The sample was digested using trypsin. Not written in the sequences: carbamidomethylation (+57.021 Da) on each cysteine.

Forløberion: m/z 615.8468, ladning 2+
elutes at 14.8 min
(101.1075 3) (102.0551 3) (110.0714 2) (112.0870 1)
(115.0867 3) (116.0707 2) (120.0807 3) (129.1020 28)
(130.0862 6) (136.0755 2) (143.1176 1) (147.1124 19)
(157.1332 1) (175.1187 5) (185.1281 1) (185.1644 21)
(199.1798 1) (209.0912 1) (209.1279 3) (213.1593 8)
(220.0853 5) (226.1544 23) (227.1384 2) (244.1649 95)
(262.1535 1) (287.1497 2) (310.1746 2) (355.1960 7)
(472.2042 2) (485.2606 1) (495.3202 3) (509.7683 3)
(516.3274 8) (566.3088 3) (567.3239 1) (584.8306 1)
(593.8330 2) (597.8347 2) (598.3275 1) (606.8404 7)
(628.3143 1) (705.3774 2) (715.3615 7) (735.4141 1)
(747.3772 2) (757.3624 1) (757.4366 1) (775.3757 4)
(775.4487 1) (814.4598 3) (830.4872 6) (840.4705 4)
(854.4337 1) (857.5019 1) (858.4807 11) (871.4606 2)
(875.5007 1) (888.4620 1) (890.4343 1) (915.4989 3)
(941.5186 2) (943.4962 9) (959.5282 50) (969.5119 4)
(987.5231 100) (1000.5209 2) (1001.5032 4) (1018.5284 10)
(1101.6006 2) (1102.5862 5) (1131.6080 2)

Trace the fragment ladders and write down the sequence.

Precursor (2+) at m/z 615.8468: neutral mass 1229.679 Da.

Stepping through the y ions from the C-terminus, beginning from water plus a proton (19.018):
y1 147.1124: +128.0946 = K
y2 244.1649: +97.0525 = P
y ion 715.3615: +471.1966 = an unassigned stretch
y ion 871.4606: +156.0991 = R
y ion 1018.5284: +147.0678 = F
y ion 1131.6080: +113.0796 = L/I
Remaining mass between the last y ion and MH+: 99.08 = V

b ladder from the N-terminus, baseline proton = 1.007:
b2 213.1593: +212.1520 = perhaps L/I + V (order unknown)
b4 516.3274: +303.1681 = perhaps F + R (order unknown)
b ion 757.4366: +241.1092 = an unassigned stretch
b ion 858.4807: +101.0441 = T
b ion 987.5231: +129.0424 = E
Difference between MH+ less water and the last b ion: 225.15 = perhaps K + P (order unknown)

Combined: VLFR<241.1092>TEPK. These steps give only the mass of each gap. Mass does not tell L from I, so L stands for either.

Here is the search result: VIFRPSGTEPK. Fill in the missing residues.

Gap 241.1092 -> PSG (241.106)
Its calculated mass is 1229.677 Da, and the precursor gives 1229.679.

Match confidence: confident, 99%
Peak assignments: 101.1075 immonium K, 102.0551 immonium E, 112.0870 immonium R-17, 120.0807 immonium F, 129.1020 y1-18, 130.0862 y1-17, 147.1124 y1, 185.1644 a2, 213.1593 b2, 226.1544 y2-18, 227.1384 y2-17, 244.1649 y2, 355.1960 y3-18, 472.2042 int. PSGTE, 485.2606 b9-18^2, 509.7683 y9^2, 516.3274 b4, 566.3088 y10^2, 606.8404 prec-18^2, 715.3615 y7, 757.4366 b7, 830.4872 a8, 840.4705 b8-18, 854.4337 y8-17, 858.4807 b8, 871.4606 y8, 959.5282 a9, 969.5119 b9-18, 987.5231 b9, 1000.5209 y9-18, 1001.5032 y9-17, 1018.5284 y9, 1131.6080 y10